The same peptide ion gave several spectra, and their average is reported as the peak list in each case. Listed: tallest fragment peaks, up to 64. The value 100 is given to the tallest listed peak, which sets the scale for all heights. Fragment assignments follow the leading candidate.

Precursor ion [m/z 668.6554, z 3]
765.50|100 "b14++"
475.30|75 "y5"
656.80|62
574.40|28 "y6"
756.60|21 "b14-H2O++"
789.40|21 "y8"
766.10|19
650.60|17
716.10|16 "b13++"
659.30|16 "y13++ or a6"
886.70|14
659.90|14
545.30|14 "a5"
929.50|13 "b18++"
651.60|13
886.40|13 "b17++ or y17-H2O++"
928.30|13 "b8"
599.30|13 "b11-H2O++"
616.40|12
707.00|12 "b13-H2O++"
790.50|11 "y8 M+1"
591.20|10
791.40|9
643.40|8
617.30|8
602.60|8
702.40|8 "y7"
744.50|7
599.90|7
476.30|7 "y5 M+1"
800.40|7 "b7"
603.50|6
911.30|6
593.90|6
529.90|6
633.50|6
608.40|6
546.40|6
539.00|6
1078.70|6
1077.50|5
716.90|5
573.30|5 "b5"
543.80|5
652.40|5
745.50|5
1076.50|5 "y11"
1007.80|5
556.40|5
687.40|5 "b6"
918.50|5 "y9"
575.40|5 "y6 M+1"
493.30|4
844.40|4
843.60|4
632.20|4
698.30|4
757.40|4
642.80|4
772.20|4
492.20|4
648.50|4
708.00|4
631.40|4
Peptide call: LTNDENLQGTESQVPSGSK
P(correct): 99%
PTMs: none
Monoisotopic mass: 2002.9443 Da
Explained intensity: 54%
Bonds covered: 10 of 18
Protein's organism: Schizosaccharomyces pombe

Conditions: Material from Schizosaccharomyces pombe was analysed. For these spectra the fragmentation method was CID. Expect fragment mass errors of up to 0.5 m/z.